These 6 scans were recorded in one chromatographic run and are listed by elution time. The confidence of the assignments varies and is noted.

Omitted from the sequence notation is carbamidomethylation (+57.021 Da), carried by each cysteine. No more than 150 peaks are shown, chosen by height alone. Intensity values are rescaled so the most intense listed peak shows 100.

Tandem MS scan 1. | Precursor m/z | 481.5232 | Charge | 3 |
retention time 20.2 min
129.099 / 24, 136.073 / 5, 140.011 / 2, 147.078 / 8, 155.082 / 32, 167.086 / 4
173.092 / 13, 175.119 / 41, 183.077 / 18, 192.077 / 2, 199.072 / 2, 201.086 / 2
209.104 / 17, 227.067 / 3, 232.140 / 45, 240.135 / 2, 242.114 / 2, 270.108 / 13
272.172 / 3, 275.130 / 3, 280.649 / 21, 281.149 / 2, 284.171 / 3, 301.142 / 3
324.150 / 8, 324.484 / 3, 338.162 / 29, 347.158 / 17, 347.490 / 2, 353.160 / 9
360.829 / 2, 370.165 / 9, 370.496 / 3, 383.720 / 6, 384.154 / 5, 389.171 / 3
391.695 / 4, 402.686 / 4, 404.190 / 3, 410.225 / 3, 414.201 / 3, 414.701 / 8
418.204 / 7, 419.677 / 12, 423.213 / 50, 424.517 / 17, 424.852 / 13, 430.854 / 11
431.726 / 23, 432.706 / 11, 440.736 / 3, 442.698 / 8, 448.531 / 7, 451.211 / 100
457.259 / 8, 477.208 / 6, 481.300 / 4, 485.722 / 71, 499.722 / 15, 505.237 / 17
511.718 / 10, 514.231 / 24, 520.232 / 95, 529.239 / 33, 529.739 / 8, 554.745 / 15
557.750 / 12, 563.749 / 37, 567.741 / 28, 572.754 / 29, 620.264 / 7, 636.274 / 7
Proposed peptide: EASSS(ph)PEDRNDR - firm
Mods: phosphorylation on S5
Molecular formula: C51H84N19O28P
Bonds covered: 7 of 11
Peak annotations: 173.092 a2, 175.119 y1, 183.077 b2-18, 201.086 b2, 270.108 b3-18, 280.649 y4^2, 281.149 y4^2 13C, 338.162 y5^2, 402.686 y6^2, 404.190 y3, 442.698 y7-17^2, 451.211 y7^2, 485.722 y8-98^2, 529.239 y9-98^2, 529.739 y9-98^2 13C, 572.754 y10-98^2

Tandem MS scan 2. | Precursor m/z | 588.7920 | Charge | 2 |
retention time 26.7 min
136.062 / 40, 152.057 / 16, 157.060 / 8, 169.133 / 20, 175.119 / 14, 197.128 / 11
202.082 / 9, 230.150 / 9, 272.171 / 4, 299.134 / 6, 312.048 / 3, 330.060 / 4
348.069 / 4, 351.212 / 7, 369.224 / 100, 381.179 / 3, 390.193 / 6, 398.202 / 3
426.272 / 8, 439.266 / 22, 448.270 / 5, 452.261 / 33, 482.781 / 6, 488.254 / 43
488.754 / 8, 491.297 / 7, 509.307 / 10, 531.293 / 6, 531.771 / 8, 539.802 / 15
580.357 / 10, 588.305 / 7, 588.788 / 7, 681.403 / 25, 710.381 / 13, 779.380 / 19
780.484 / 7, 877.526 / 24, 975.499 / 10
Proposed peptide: NSPVTKT(ph)PPR - firm
Mods: phosphorylation on T7
Molecular formula: C47H82N15O18P
Bonds covered: 7 of 9
Peak annotations: 169.133 int PV-28, 175.119 y1, 197.128 int PV, 202.082 b2, 230.150 int TK, 272.171 y2, 299.134 b3, 351.212 y3-18, 369.224 y3, 381.179 b4-17, 390.193 y6^2, 398.202 b4, 426.272 int PVTK, 439.266 y8-98^2, 452.261 y4-98, 482.781 y9-98^2, 488.254 y8^2, 488.754 y8^2 13C, 531.771 y9^2, 539.802 parent-98^2, 580.357 y5-98, 588.788 parent^2, 681.403 y6-98, 710.381 b7-98, 779.380 y6, 877.526 y8-98, 975.499 y8

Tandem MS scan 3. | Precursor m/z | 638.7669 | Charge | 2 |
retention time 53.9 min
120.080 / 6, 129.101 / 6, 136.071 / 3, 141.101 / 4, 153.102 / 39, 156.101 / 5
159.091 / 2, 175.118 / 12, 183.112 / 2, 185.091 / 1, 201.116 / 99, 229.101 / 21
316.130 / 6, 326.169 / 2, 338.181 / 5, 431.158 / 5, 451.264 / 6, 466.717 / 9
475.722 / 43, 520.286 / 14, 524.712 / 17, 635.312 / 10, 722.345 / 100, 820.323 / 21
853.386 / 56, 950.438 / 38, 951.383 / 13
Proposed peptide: DIPMSDS(ph)LYR - firm
Mods: phosphorylation on S7
Molecular formula: C51H82N13O21PS
Bonds covered: 6 of 9
Peak annotations: 175.118 y1, 229.101 int PM, 316.130 int PMS, 326.169 b3, 338.181 y2, 431.158 int PMSD, 451.264 y3, 475.722 y8-98^2, 520.286 y4-98, 524.712 y8^2, 635.312 y5-98, 722.345 y6-98, 820.323 y6, 853.386 y7-98, 950.438 y8-98

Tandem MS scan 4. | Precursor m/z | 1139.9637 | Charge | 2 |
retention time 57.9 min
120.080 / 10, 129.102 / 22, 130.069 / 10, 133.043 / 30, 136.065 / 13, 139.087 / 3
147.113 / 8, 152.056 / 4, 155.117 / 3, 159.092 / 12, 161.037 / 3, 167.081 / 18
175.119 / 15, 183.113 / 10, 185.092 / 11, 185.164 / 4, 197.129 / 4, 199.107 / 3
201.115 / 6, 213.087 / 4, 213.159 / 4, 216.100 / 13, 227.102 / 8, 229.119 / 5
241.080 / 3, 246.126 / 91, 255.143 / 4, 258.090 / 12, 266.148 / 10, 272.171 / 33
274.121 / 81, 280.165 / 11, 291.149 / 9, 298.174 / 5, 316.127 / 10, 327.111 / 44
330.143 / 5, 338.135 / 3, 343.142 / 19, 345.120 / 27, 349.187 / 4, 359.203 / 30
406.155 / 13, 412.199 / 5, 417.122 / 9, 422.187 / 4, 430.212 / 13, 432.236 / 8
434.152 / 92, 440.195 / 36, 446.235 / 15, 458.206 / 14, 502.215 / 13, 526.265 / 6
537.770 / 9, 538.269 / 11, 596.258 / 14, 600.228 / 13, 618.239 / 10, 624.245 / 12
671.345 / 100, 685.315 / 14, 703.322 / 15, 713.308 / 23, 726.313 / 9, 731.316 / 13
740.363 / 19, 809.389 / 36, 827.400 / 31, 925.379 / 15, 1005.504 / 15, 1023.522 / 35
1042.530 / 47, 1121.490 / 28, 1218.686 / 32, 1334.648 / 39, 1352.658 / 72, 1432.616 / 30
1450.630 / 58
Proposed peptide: CICPSLPYS(ph)PVSS(ph)PQSSPR - good
Mods: phosphorylation on S9 and phosphorylation on S13
Molecular formula: C90H145N25O36P2S2
Bonds covered: 11 of 18
Peak annotations: 133.043 a1, 167.081 int PS-18, 175.119 y1, 185.092 int PS, 197.129 int PV, 246.126 a2, 255.143 y2-17, 258.090 int CP, 272.171 y2, 274.121 b2, 280.165 int PSL-18, 298.174 int PSL, 327.111 int CPS-18, 345.120 int CPS, 359.203 y3, 406.155 a3, 434.152 b3, 446.235 y4, 458.206 int ICPS, 600.228 b5-18, 618.239 b5, 624.245 int PYS(ph)PV, 671.345 y6, 703.322 a6, 713.308 b6-18, 731.316 b6, 740.363 y7-98, 827.400 y8-98, 925.379 y8, 1023.522 y10-98, 1121.490 y10, 1450.630 y13-98

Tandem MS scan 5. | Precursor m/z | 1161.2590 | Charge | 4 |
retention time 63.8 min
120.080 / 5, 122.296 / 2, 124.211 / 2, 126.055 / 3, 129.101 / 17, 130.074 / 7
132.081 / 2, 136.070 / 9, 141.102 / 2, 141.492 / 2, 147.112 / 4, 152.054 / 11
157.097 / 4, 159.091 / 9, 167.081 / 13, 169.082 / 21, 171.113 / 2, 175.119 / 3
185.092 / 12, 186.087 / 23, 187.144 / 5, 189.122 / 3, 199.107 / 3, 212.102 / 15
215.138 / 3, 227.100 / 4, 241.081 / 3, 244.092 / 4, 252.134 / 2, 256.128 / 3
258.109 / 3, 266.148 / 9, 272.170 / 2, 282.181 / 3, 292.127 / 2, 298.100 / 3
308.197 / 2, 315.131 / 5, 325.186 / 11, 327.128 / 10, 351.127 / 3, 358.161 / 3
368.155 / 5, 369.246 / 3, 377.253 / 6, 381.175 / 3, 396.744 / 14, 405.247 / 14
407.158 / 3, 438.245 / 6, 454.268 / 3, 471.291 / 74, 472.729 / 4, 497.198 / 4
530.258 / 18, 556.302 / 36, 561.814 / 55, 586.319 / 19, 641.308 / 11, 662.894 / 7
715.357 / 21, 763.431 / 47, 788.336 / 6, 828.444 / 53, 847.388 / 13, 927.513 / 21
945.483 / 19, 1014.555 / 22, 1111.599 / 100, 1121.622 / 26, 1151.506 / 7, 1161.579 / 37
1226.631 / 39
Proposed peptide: GQEPNDTNQYLKPPSRPS(ph)PDSSES(ph)DWETLDPSVLEDPNLK - speculative; or GQEPNDTNQYLKPPSRPS(ph)PDSS(ph)ESDWETLDPSVLEDPNLK - speculative; or GQEPNDTNQYLKPPSRPS(ph)PDS(ph)SESDWETLDPSVLEDPNLK - speculative
The fragments leave the site open.
Peak annotations for the first candidate: 129.101 y1-18, 147.112 y1, 157.097 int PS-28, 159.091 immonium W, 167.081 int PS-18, 185.092 int PS, 186.087 b2, 187.144 int TL-28, 199.107 int EP-28, 212.102 int PN, 215.138 int TL, 227.100 int EP, 258.109 int QE, 292.127 int QY, 298.100 b3-17, 315.131 b3, 325.186 int PNL, 327.128 int PND, 358.161 int LED, 405.247 int YLK, 438.245 int PPSR, 454.268 y4-17, 471.291 y4, 530.258 int WETL, 556.302 y10^2, 586.319 y5, 715.357 y6, 828.444 y7, 927.513 y8, 1111.599 y10, 1151.506 b20^2, 1226.631 y11

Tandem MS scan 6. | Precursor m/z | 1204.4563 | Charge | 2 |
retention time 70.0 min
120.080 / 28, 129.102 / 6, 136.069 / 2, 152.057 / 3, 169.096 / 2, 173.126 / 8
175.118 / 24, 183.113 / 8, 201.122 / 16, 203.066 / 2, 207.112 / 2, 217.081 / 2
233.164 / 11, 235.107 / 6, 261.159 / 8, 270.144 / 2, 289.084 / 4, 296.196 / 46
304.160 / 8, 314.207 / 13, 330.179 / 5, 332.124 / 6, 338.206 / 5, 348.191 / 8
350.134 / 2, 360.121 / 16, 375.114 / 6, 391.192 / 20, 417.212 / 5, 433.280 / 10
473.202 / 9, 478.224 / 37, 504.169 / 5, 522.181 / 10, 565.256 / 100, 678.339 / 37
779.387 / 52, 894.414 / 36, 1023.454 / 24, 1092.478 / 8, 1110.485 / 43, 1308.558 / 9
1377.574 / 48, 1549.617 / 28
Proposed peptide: LSLFS(ph)DGDSS(ph)ESEDTLSSSER - tentative; or LSLFS(ph)DGDS(ph)SESEDTLSSSER - speculative; or LSLFSDGDS(ph)S(ph)ESEDTLSSSER - speculative
The fragments leave the site open.
Peak annotations for the first candidate: 120.080 immonium F, 173.126 a2, 175.118 y1, 183.113 b2-18, 201.122 b2, 203.066 int DS, 217.081 int ES, 233.164 int LF-28, 261.159 int LF, 296.196 b3-18, 304.160 y2, 314.207 b3, 330.179 int SLF-18, 348.191 int SLF, 375.114 int DGDS, 391.192 y3, 478.224 y4, 565.256 y5, 678.339 y6, 779.387 y7, 894.414 y8, 1023.454 y9, 1092.478 y10-18, 1110.485 y10, 1308.558 y12-98

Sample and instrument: Organism(s): Homo sapiens. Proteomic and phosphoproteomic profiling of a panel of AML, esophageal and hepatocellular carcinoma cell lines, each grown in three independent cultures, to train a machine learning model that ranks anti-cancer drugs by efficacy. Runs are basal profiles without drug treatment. Sample conditions: material: cancer cell line. Peptides were produced with trypsin as the protease. The instrument in this experiment was Q Exactive Plus.